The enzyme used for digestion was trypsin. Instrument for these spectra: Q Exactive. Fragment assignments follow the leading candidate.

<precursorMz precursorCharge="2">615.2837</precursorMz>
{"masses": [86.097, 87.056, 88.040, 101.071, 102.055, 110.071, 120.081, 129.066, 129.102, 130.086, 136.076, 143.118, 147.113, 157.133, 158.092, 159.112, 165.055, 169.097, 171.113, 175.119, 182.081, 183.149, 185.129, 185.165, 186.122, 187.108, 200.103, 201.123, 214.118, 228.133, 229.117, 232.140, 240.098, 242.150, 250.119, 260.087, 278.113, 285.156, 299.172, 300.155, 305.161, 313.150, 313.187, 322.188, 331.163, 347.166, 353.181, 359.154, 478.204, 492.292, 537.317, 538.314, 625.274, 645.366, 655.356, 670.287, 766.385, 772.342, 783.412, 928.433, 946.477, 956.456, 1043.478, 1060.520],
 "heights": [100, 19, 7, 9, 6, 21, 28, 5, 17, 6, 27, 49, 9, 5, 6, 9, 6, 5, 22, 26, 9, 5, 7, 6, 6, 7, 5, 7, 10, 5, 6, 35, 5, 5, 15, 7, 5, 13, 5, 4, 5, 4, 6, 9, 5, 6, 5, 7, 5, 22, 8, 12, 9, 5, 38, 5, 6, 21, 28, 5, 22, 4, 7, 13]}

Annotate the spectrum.
175.119: y(1) +R, 232.140: y(2) +G, 347.166: y(3) +N(deam), 478.204: y(4) +M, 625.274: y(5) +F, 772.342: y(6) +F, 928.433: y(8) +GV, 187.108: b(2) +VS, 359.154: b(4) +DG, 158.092: y(1)-NH3, 169.097: b(2)-H2O, 159.112: a(2), 331.163: a(4), 260.087: int. SDG, 88.040: Imm-D, 120.081: Imm-F

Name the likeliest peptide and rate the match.
VSDGVFFMN(deam)GR
ID confidence: 0.99
Alternative assignments: nothing close